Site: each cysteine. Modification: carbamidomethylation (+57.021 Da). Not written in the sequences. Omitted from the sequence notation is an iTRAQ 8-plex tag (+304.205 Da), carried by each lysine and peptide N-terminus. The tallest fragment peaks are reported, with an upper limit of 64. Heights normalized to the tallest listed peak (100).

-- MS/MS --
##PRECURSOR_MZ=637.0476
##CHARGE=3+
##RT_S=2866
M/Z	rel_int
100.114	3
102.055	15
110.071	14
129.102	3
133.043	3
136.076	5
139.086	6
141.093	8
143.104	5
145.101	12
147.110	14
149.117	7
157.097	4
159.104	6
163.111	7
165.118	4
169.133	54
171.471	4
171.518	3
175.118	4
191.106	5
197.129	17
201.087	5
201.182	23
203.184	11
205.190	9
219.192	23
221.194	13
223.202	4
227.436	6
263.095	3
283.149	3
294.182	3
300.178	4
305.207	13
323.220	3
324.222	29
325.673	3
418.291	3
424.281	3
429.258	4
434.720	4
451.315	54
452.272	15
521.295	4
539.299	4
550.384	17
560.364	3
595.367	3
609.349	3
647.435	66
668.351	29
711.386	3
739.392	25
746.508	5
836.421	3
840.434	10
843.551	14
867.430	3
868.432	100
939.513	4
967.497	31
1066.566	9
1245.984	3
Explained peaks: 102.055 is imm. E; 169.133 is internal VP-CO; 197.129 is internal VP; 201.087 is internal EA; 294.182 is internal PVP; 324.222 is y3++; 424.281 is a1; 451.315 is y1; 521.295 is b2-H2O; 550.384 is y2; 647.435 is y3; 668.351 is b3; 739.392 is b4; 746.508 is y4; 840.434 is a5; 843.551 is y5; 868.432 is b5; 967.497 is b6; 1066.566 is b7
Sequence: FSEAEVVPVPVK
Confidence in the match: near certain, 99%
Elemental formula: C75[13C]14H145N19[15N]2O24; Theoretical neutral mass: 1908.1182 Da; Explained intensity: 63%; Backbone bonds with an ion: 9 of 11; Protein match: Microtubule-associated protein (MAP4, A0A452EJF0); Protein's organism: Capra hircus; Observed mass: 1908.121 Da; Residues whose order the peaks leave open: F1-E3

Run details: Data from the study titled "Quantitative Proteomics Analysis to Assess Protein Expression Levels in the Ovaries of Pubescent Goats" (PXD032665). Taxonomy: Capra hircus. Sample details: strain: Anhui white goat; material: ovary; itraq mix: prepubertal and pubertal ovaries. The digest was prepared with trypsin. Analysis was carried out on Q Exactive HF.